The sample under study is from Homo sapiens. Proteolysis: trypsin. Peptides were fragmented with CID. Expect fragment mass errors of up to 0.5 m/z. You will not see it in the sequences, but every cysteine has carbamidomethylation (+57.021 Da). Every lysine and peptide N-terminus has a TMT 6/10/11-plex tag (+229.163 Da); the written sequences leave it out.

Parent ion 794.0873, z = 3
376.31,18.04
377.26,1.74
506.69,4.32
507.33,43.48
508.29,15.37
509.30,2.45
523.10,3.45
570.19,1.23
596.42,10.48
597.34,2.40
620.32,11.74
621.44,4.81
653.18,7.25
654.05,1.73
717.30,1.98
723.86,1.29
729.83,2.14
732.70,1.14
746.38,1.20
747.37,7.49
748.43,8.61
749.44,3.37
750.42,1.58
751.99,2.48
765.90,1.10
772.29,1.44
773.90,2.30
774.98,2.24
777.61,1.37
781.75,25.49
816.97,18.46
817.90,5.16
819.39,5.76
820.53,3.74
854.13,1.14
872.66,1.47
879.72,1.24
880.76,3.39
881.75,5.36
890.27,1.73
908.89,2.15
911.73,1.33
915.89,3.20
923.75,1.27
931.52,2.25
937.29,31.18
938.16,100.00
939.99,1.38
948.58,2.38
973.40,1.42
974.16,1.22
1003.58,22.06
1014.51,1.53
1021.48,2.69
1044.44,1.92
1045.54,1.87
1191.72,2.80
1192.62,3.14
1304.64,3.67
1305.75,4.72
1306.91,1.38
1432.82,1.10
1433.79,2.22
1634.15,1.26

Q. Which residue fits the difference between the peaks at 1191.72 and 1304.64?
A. Delta = 112.92; match: leucine or isoleucine (L/I) (residue mass 113.08).

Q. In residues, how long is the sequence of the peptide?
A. It has 17 residues.

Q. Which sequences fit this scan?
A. PGTMMPEAFLQEAQIMK
Confidence in the match: firm, 99%

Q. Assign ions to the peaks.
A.
376.31: y1
377.26: y1 iso1
507.33: y2
508.29: y2 iso1
596.42: b9 2+
620.32: y3
621.44: y3 iso1
747.37: b5
748.43: y4
749.44: y4 iso1
781.75: b12 2+
816.97: b13 2+
819.39: y5
820.53: y5 iso1
931.52: y6-NH3
937.29: b15 2+
1191.72: b9
1304.64: b10